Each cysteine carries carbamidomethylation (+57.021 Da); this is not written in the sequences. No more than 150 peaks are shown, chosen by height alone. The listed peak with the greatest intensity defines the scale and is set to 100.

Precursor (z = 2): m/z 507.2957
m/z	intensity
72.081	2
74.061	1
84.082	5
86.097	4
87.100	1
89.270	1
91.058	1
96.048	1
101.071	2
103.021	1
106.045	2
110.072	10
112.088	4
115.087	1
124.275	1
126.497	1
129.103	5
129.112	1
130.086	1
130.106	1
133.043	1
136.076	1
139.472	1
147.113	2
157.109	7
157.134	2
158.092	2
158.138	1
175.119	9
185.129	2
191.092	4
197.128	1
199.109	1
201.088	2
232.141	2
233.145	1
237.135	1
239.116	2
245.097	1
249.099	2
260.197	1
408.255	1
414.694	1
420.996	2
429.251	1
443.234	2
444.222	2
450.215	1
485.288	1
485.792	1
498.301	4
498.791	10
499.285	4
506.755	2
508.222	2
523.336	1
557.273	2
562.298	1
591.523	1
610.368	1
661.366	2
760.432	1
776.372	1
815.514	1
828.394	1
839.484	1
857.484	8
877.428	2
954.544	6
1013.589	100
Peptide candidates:
#1 RPVVASTQR, probability 99%
Modifications: none
Elemental formula: C42H76N16O13
Calculated mass: 1012.5778 Da
Precursor error: -0.9 ppm
Matched intensity: 58%
Backbone bonds with an ion: 7 of 8
Source protein: NADPH dehydrogenase (namA2, A0ABY3YX82)
Position in protein: 322-330
Precursor neutral mass: 1012.577 Da
Order not fixed by the main ion series: T7-Q8
Interpreted peaks: 72.081 -> V immonium | 74.061 -> T immonium | 101.071 -> Q immonium | 112.088 -> R-NH3 immonium | 129.112 -> a1+ | 157.109 -> y1-H2O+ | 158.092 -> y1-NH3+ | 175.119 -> y1+ | 237.135 -> b2-NH3+ | 429.251 -> y8++ | 523.336 -> b5+ | 562.298 -> y5+ | 610.368 -> b6+ | 661.366 -> y6+ | 760.432 -> y7+ | 857.484 -> y8+ | 1013.589 -> prec+

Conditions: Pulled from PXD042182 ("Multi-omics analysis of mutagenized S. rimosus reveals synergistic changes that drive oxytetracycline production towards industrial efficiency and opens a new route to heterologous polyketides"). organism=Streptomyces rimosus subsp. rimosus. Experimental condition: material: cells. enzyme=trypsin. Which instrument? Q Exactive HF. The peak lists were processed by MaxQuant, which moves fragments of known charge to their 1+ m/z.